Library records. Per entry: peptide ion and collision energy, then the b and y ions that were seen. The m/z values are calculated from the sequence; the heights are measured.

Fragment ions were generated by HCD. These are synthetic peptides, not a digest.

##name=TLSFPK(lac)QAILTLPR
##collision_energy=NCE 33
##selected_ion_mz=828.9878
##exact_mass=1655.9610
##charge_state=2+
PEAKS
peak 175.119 / 11 y1
peak 215.139 / 23 b2
peak 272.172 / 12 y2
peak 302.171 / 14 b3
peak 385.256 / 6 y3
peak 449.239 / 1 b4
peak 486.303 / 10 y4
peak 556.345 / 3 y9²⁺
peak 599.388 / 15 y5
peak 604.872 / 44 y10²⁺
peak 678.406 / 7 y11²⁺
peak 693.406 / 1 b12²⁺
peak 712.472 / 12 y6
peak 783.509 / 21 y7
peak 911.567 / 28 y8
peak 1111.683 / 11 y9
peak 1208.736 / 100 y10
peak 1355.805 / 7 y11
peak 1442.837 / 14 y12
$$$$

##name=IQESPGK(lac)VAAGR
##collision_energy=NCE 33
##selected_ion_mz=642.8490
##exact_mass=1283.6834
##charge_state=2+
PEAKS
peak 175.119 / 13 y1
peak 232.140 / 7 y2
peak 242.150 / 44 b2
peak 303.178 / 7 y3
peak 371.193 / 15 b3
peak 374.215 / 14 y4
peak 414.240 / 21 y8²⁺
peak 457.756 / 4 y9²⁺
peak 458.225 / 4 b4
peak 473.283 / 18 y5
peak 673.399 / 5 y6
peak 730.421 / 9 y7
peak 827.473 / 94 y8
peak 914.505 / 59 y9
peak 1043.548 / 100 y10
peak 1171.607 / 4 y11
$$$$

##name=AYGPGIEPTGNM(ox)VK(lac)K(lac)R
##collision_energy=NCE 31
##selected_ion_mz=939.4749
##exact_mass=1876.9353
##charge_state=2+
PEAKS
peak 175.119 / 22 y1
peak 235.108 / 7 b2
peak 292.129 / 3 b3
peak 375.235 / 5 y2
peak 446.203 / 11 b5
peak 559.287 / 8 b6
peak 575.351 / 13 y3
peak 595.814 / 16 y9²⁺
peak 660.335 / 14 y10²⁺
peak 674.420 / 4 y4
peak 688.330 / 6 b7
peak 793.914 / 19 y13²⁺
peak 821.455 / 5 y5
peak 822.425 / 14 y14²⁺
peak 903.956 / 4 y15²⁺
peak 992.519 / 9 y7
peak 1093.567 / 3 y8
peak 1190.620 / 100 y9
peak 1319.662 / 30 y10
peak 1432.746 / 3 y11
peak 1489.768 / 2 y12
peak 1586.821 / 1 y13
peak 1643.842 / 2 y14
$$$$

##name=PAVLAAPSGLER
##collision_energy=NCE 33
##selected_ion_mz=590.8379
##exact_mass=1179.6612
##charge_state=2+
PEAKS
peak 169.097 / 85 b2
peak 175.119 / 21 y1
peak 268.166 / 74 b3
peak 304.162 / 1 y2
peak 329.680 / 4 y6²⁺
peak 365.198 / 1 y7²⁺
peak 381.250 / 16 b4
peak 452.287 / 12 b5
peak 457.259 / 10 y9²⁺
peak 474.267 / 2 y4
peak 523.324 / 4 b6
peak 561.299 / 3 y5
peak 658.352 / 78 y6
peak 729.389 / 60 y7
peak 800.426 / 100 y8
peak 913.510 / 78 y9
peak 1012.579 / 38 y10
peak 1083.616 / 18 y11
$$$$

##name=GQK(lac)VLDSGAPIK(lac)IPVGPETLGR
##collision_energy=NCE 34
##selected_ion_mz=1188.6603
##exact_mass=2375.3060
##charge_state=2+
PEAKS
peak 175.119 / 4 y1
peak 186.087 / 3 b2
peak 232.140 / 4 y2
peak 345.224 / 2 y3
peak 386.203 / 40 b3
peak 446.272 / 5 y4
peak 485.272 / 7 b4
peak 575.315 / 1 y5
peak 598.356 / 3 b5
peak 672.367 / 5 y6
peak 713.383 / 2 b6
peak 729.389 / 16 y7
peak 800.415 / 1 b7
peak 828.457 / 2 y8
peak 857.436 / 1 b8
peak 925.510 / 100 y9
peak 928.473 / 6 b9
peak 1038.594 / 13 y10
peak 1138.610 / 1 b11
peak 1238.710 / 10 y11
peak 1338.726 / 1 b12
peak 1351.794 / 1 y12
peak 1448.847 / 54 y13
peak 1451.810 / 2 b13
peak 1519.884 / 5 y14
peak 1576.906 / 10 y15
peak 1663.938 / 9 y16
peak 1778.965 / 7 y17
peak 1892.049 / 6 y18
peak 1991.117 / 1 y19
$$$$

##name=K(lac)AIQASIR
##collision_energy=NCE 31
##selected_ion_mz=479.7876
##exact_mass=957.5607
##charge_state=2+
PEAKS
peak 175.119 / 28 y1
peak 257.155 / 1 b4²⁺
peak 272.160 / 28 b2
peak 288.203 / 1 y2
peak 292.674 / 1 b5²⁺
peak 336.190 / 1 b6²⁺
peak 344.211 / 1 y6²⁺
peak 375.235 / 1 y3
peak 385.245 / 4 b3
peak 446.272 / 1 y4
peak 513.303 / 1 b4
peak 574.331 / 2 y5
peak 584.340 / 1 b5
peak 671.372 / 3 b6
peak 687.415 / 100 y6
peak 758.452 / 43 y7
$$$$

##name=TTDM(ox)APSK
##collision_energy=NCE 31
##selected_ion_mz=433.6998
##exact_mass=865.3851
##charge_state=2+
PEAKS
peak 147.113 / 100 y1
peak 203.103 / 16 b2
peak 234.145 / 3 y2
peak 275.139 / 5 y5²⁺
peak 331.198 / 18 y3
peak 332.652 / 2 y6²⁺
peak 402.235 / 4 y4
peak 465.165 / 3 b4
peak 549.270 / 8 y5
peak 633.255 / 1 b6
peak 664.297 / 28 y6
peak 765.345 / 12 y7
$$$$

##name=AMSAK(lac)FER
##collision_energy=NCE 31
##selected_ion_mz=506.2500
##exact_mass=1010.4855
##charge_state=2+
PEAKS
peak 175.119 / 24 y1
peak 203.085 / 20 b2
peak 290.117 / 7 b3
peak 304.162 / 8 y2
peak 326.177 / 4 y4²⁺
peak 361.695 / 4 y5²⁺
peak 405.211 / 2 y6²⁺
peak 451.230 / 22 y3
peak 470.731 / 2 y7²⁺
peak 651.346 / 28 y4
peak 722.383 / 21 y5
peak 809.415 / 100 y6
peak 940.456 / 2 y7
$$$$

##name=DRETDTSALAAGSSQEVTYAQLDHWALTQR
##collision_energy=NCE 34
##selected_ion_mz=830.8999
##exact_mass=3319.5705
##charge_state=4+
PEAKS
peak 175.119 / 21 y1
peak 303.178 / 4 y2
peak 403.170 / 2 b7²⁺
peak 404.225 / 10 y3
peak 438.688 / 8 b8²⁺
peak 495.230 / 11 b9²⁺
peak 502.226 / 3 b4
peak 517.309 / 11 y4
peak 530.749 / 7 b10²⁺
peak 570.301 / 5 y9²⁺
peak 588.346 / 14 y5
peak 617.253 / 9 b5
peak 634.331 / 3 y10²⁺
peak 638.294 / 4 b13²⁺
peak 669.849 / 6 y11²⁺
peak 718.300 / 4 b6
peak 751.381 / 8 y12²⁺
peak 774.426 / 18 y6
peak 801.905 / 14 y13²⁺
peak 805.332 / 15 b7
peak 810.361 / 6 b16²⁺
peak 851.439 / 8 y14²⁺
peak 876.369 / 100 b8
peak 911.485 / 26 y7
peak 915.960 / 10 y15²⁺
peak 979.990 / 7 y16²⁺
peak 989.453 / 33 b9
peak 1023.506 / 8 y17²⁺
peak 1026.512 / 17 y8
peak 1060.491 / 17 b10
peak 1067.022 / 5 y18²⁺
peak 1095.532 / 19 y19²⁺
peak 1131.051 / 15 y20²⁺
peak 1131.528 / 20 b11
peak 1139.596 / 14 y9
peak 1166.569 / 8 y21²⁺
peak 1188.549 / 6 b12
peak 1267.654 / 14 y10
peak 1338.691 / 17 y11
peak 1501.755 / 15 y12
peak 1602.802 / 17 y13
peak 1701.871 / 5 y14
peak 1830.913 / 3 y15
$$$$

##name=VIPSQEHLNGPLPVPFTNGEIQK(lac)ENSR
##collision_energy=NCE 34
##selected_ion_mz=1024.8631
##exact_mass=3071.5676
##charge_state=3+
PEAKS
peak 175.119 / 33 y1
peak 213.160 / 23 b2
peak 262.151 / 15 y2
peak 376.194 / 21 y3
peak 505.237 / 21 y4
peak 538.273 / 4 y8²⁺
peak 538.280 / 4 b10²⁺
peak 586.807 / 7 b11²⁺
peak 705.353 / 33 y5
peak 791.405 / 12 b7
peak 796.389 / 42 y13²⁺
peak 833.411 / 52 y6
peak 904.489 / 13 b8
peak 946.495 / 42 y7
peak 1018.532 / 18 b9
peak 1075.538 / 47 y8
peak 1075.553 / 47 b10
peak 1132.559 / 48 y9
peak 1172.606 / 7 b11
peak 1246.602 / 34 y10
peak 1285.690 / 34 b12
peak 1347.650 / 62 y11
peak 1430.715 / 12 y25²⁺
peak 1481.811 / 19 b14
peak 1494.718 / 14 y12
peak 1591.771 / 100 y13
peak 1690.839 / 8 y14
peak 1787.892 / 15 y15
$$$$

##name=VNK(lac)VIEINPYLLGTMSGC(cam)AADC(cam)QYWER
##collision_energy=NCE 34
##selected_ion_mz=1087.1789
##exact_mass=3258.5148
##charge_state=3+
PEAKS
peak 175.119 / 78 y1
peak 214.119 / 13 b2
peak 304.162 / 15 y2
peak 414.235 / 100 b3
peak 490.241 / 27 y3
peak 513.303 / 25 b4
peak 528.714 / 18 y7²⁺
peak 626.387 / 18 b5
peak 653.304 / 18 y4
peak 755.430 / 16 b6
peak 868.514 / 12 b7
peak 982.557 / 26 b8
peak 1079.609 / 35 b9
peak 1423.651 / 14 y24²⁺
$$$$

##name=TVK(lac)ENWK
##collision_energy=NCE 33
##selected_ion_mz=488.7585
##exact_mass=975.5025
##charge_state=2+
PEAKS
peak 147.113 / 18 y1
peak 201.123 / 19 b2
peak 333.192 / 12 y2
peak 388.701 / 8 y5²⁺
peak 401.239 / 5 b3
peak 438.235 / 8 y6²⁺
peak 447.235 / 18 y3
peak 530.282 / 1 b4
peak 576.278 / 21 y4
peak 644.325 / 1 b5
peak 776.394 / 100 y5
peak 830.404 / 1 b6
peak 875.462 / 8 y6
$$$$